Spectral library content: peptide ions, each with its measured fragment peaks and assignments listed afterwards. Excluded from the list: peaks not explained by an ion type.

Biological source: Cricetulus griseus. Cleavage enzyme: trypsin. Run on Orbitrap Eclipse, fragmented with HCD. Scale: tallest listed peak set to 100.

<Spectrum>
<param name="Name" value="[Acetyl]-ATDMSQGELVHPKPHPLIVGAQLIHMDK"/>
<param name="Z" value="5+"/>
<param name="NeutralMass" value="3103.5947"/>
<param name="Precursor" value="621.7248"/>
<mz>215.101 300.156 312.117 330.130 341.218 376.153 393.182 478.940 479.278 530.236 556.300 612.841 618.121 618.325 618.525 618.725 643.324 677.708 717.914 756.403 810.451 810.787 882.151 899.009 947.538 1012.521 1016.050 1111.593 1224.656</mz>
<intensity>16 24 84 37 83 13 23 20 21 51 15 18 30 47 32 23 43 27 23 28 54 100 55 17 26 65 17 34 28</intensity>
<annotation>"b2+" "internal GEL" "b3-H2O+" "b3+" "internal IVGA" "y3-NH3+" "y3+" "y13+++" "y13+++ isotope" "y4+" "y10++" "y11++" "p-H2O^5" "p-NH3^5" "p-NH3^5 isotope" "p-NH3^5 2nd isotope" "y5+" "y18+++" "y13++" "y6+" "y22+++" "y22+++ isotope" "y24+++" "y16++" "y17++" "y9+" "y18++" "y10+" "y11+"</annotation>
</Spectrum>
Certainty: high

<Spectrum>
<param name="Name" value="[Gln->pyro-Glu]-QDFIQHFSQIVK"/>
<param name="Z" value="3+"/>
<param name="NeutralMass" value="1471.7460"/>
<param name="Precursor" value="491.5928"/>
<mz>199.072 227.065 228.169 246.181 329.182 345.155 346.136 359.261 363.168 429.744 476.253 484.772 485.263 485.585 487.323 500.221 550.315 574.355 605.286 614.296 623.849 721.421 858.480 968.426 1096.493</mz>
<intensity>9 14 7 51 17 6 10 9 14 60 22 54 89 20 5 15 19 58 6 100 15 84 41 5 7</intensity>
<annotation>"a2+" "b2+" "y2-H2O+" "y2+" "internal SQI" "internal FSQ-H2O" "a3+" "y3+" "internal FSQ" "y7++" "internal FSQI" "y8-H2O++" "y8-NH3++" "p-H2O+++" "y4+" "internal QHFS" "y9++" "y5+" "b10-H2O++" "b10++" "y10++" "y6+" "y7+" "b8-H2O+" "b9-H2O+"</annotation>
</Spectrum>
Certainty: fairly high

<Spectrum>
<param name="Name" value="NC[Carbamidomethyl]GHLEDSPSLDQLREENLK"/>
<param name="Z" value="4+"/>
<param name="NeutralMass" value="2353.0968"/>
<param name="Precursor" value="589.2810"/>
<mz>185.092 195.087 203.065 215.139 243.133 260.197 275.081 374.235 405.151 413.201 457.177 469.162 481.258 506.770 515.285 572.800 597.252 629.343 663.853 672.858 675.005 694.017 712.387 712.871 721.384 747.357 764.897 809.282 822.411 826.320 877.927 886.926 895.338 896.325 913.342 943.477 1029.565 1144.579</mz>
<intensity>12 13 4 17 4 8 9 5 4 6 4 8 70 5 18 15 6 27 6 95 7 8 7 15 100 26 25 8 15 8 5 12 7 10 17 20 6 5</intensity>
<annotation>"internal SP" "internal GH" "internal DS" "internal LE-CO" "internal LE" "y2+" "b2+" "y3+" "b7-NH3++" "internal PSLD" "b8++" "b4+" "y12+++" "y8-NH3++" "y8++" "y9++" "b11-NH3++" "y10++" "y11-H2O++" "y11++" "y17+++" "y18+++" "y12-H2O++" "y12-NH3++" "y12++" "y19+++" "y13++" "b7-NH3+" "y14++" "b7+" "y15-H2O++" "y15++" "b8-H2O+" "b8-NH3+" "b8+" "y16++" "y8+" "y9+"</annotation>
</Spectrum>
Certainty: high

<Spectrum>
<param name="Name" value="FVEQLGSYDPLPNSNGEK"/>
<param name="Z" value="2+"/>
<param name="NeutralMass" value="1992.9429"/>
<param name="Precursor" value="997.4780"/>
<mz>214.155 219.149 229.119 240.098 242.150 247.143 258.109 325.186 333.179 353.182 357.176 371.192 376.185 447.221 476.250 487.217 504.243 534.250 589.331 600.313 617.333 648.296 674.347 727.339 728.320 743.370 745.345 761.375 800.878 809.890 858.437 906.447 924.435 938.450 955.482 988.456 988.982 1039.459 1053.497 1070.510 1233.572 1249.609 1320.597 1359.619 1360.586 1377.627 1490.716 1601.762 1618.784</mz>
<intensity>5 28 3 12 5 21 18 3 3 7 10 4 12 4 3 3 20 9 6 3 12 4 5 5 12 3 100 3 4 2 5 6 3 7 83 4 2 4 3 33 22 5 20 4 6 72 24 4 4</intensity>
<annotation>"internal QL-CO" "a2+" "internal VE" "internal EQ-H2O" "internal QL" "b2+" "internal EQ" "internal LPN" "y3+" "internal EQL-H2O" "internal VEQ" "internal EQL" "b3+" "y4+" "a4+" "b4-NH3+" "b4+" "y5+" "a5+" "b5-NH3+" "b5+" "y6+" "b6+" "y7-H2O+" "y7-NH3+" "b7-H2O+" "y7+" "b7+" "y15-H2O++" "y15++" "y8+" "b8-H2O+" "b8+" "y9-NH3+" "y9+" "p-H2O++" "p-NH3++" "b9+" "y10-NH3+" "y10+" "y11+" "b11+" "y12+" "y13-H2O+" "y13-NH3+" "y13+" "y14+" "y15-NH3+" "y15+"</annotation>
</Spectrum>
Certainty: high